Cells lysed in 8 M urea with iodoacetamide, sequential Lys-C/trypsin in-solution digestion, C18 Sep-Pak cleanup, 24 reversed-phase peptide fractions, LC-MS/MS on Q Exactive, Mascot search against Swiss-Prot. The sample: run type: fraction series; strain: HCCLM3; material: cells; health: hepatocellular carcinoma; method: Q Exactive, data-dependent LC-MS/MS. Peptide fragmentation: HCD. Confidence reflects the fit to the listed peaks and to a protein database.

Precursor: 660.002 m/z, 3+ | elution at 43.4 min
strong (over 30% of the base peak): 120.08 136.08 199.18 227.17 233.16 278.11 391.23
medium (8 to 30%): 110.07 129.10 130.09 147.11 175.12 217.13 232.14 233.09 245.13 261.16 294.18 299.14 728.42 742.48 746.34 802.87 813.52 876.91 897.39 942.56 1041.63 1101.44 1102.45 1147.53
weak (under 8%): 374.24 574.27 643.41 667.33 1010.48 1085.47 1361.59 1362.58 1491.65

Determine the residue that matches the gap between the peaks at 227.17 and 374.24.
The separation is 147.07, consistent with phenylalanine (F) at residue mass 147.07.

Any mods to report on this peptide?
No, none.

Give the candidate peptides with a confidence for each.
IIFIGTGEHIDDFEPFK
Chance of being right: 99%

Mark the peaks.
110.07 -> immonium H | 120.08 -> immonium F | 129.10 -> y1-H2O | 130.09 -> y1-NH3 | 147.11 -> y1 | 199.18 -> a2 | 217.13 -> PF-CO internal | 227.17 -> b2 | 233.16 -> IF-CO internal | 245.13 -> PF internal | 261.16 -> IF internal | 294.18 -> y2 | 374.24 -> b3 | 391.23 -> y3 | 574.27 -> y9 2+ | 667.33 -> y5 | 746.34 -> y13 2+ | 802.87 -> y14 2+ | 897.39 -> y7 | 1010.48 -> y8 | 1147.53 -> y9 | 1491.65 -> y13

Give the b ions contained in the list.
b2 and b3.

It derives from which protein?
Signal recognition particle subunit SRP54 (SRP54, P61011), residues 270 to 286.

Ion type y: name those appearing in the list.
y1, y2, y3, y5, y7, y8, y9, y13 and y14.